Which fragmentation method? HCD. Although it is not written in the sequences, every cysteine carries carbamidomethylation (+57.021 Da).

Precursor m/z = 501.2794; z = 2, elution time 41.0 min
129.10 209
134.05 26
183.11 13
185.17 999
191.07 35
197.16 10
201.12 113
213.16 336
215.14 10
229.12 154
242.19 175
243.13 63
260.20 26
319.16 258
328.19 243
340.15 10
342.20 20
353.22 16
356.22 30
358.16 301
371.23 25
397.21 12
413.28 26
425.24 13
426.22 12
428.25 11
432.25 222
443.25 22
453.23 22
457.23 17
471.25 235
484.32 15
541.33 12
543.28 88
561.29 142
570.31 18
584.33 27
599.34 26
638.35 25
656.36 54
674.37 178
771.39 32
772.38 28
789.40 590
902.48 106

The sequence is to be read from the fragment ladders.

Precursor: m/z 501.2794; charge: 2+; neutral mass: 1000.544 Da.

y ladder (C-terminus first), start = water + proton (19.018):
y1 134.05: +115.03 = D
y2 191.07: +57.02 = G
y3 319.16: +128.09 = K
y4 432.25: +113.09 = L/I
y5 561.29: +129.04 = E
y6 674.37: +113.08 = L/I
y7 789.40: +115.03 = D
y8 902.48: +113.08 = L/I
Remainder from the last y ion to MH+: 99.07 = V

b series, read from the N-terminus, starting from a proton (1.007):
b2 213.16: +212.15 = a gap consistent with L/I + V
b3 328.19: +115.03 = D
b5 570.31: +242.12 = a gap consistent with E + L/I, or K + N, or N + Q

Record: peptide VLDLELKGD, matched; mass 1000.544 Da, calculated. Telling L from I takes more than these masses.

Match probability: 99%
Matched peaks:
y1	134.05
y2	191.07
y3	319.16
y4	432.25
y5	561.29
y6	674.37
y7	789.40
y8	902.48
b2	213.16
b3	328.19
b5	570.31
y5-H2O	543.28
y6-H2O	656.36
y7-H2O	771.39
y7-NH3	772.38
a2	185.17
LD-CO internal	201.12
LE-CO internal	215.14
LD internal	229.12
LK internal	242.19
LE internal	243.13
DLE-H2O internal	340.15
LDL internal	342.20
ELK-H2O internal	353.22
LEL internal	356.22
DLE internal	358.16
ELK internal	371.23
ELKG internal	428.25
LDLE internal	471.25
LELK internal	484.32